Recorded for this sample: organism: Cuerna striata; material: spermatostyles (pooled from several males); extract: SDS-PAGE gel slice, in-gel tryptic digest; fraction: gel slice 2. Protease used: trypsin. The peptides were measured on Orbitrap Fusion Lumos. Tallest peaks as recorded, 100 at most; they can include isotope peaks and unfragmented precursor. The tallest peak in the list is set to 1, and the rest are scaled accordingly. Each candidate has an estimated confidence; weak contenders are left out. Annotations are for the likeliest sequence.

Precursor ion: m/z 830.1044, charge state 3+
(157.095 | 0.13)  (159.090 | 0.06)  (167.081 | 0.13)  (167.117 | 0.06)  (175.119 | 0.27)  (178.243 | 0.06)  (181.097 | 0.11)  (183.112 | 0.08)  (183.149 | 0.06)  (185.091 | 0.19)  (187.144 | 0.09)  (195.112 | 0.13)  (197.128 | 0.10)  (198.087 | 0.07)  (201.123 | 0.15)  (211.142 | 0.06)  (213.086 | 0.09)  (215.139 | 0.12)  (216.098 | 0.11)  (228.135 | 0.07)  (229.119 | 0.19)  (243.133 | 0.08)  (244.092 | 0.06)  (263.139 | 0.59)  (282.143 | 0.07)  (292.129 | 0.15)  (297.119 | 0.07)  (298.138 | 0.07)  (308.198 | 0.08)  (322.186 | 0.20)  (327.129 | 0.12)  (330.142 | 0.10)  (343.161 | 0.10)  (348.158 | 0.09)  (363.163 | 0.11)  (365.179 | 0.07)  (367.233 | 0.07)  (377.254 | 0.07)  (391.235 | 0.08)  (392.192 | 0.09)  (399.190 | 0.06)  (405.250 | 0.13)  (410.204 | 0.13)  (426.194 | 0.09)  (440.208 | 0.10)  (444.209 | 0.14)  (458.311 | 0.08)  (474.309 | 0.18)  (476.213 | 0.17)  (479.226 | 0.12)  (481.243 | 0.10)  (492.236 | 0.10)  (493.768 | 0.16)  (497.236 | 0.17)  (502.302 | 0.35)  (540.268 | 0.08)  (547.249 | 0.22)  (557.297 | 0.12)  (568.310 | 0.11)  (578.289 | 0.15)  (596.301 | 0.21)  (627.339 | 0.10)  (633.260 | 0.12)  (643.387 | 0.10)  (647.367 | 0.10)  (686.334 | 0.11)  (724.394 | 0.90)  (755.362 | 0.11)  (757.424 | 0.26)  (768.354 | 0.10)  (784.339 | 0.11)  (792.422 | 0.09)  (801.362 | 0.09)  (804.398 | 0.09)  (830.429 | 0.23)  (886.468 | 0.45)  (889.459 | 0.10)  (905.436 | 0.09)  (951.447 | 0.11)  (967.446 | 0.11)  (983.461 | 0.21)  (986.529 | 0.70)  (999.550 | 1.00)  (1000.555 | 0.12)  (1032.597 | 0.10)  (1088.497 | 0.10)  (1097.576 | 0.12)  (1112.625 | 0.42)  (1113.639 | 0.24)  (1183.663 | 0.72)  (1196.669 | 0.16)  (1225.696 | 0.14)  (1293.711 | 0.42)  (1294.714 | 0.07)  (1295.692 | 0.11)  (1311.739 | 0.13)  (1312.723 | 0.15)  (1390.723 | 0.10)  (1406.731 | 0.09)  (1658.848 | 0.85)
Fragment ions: 263.139 [y2+ +PF], 391.235 [y3+ +K], 792.422 [y7+], 986.529 [y9+ +PP], 493.768 [y9++], 1196.669 [y11+ +PL], 1293.711 [y12+ +P], 647.367 [y12++], 229.119 [b2+ +VE], 343.161 [b3+ +N], 444.209 [b4+ +T], 557.297 [b5+ +L], 686.334 [b6+ +E], 801.362 [b7+ +D], 426.194 [b4-H2O+], 540.268 [b5-NH3+], 784.339 [b7-NH3+], 983.461 [b9-H2O+], 201.123 [a2+], 282.143 [int(PPS)], 308.198 [int(PPL)], 405.250 [int(PPPL)], 410.204 [int(PPSQ)], 497.236 [int(PPSQS)], 502.302 [int(PPPPL)], 596.301 [int(PPSQSV)], 1294.714 [y12+ isotope]
Putative peptide: VENTLEDVTPPPPLPPSQSVKPF
Confidence in the match: high
Mods: none | Formula: C114H178N26O36 | Precursor error: +0.7 ppm | Backbone bonds with an ion: 12 of 22 | Protein: DUF4795 domain-containing protein (g.27943, A0A1B6ENX7) | Protein positions: 99-121 | Observed mass: 2487.291 Da | Residues the ladder does not order: V1-E2, V8-P11, P13-L14, S17-V20, P22-F23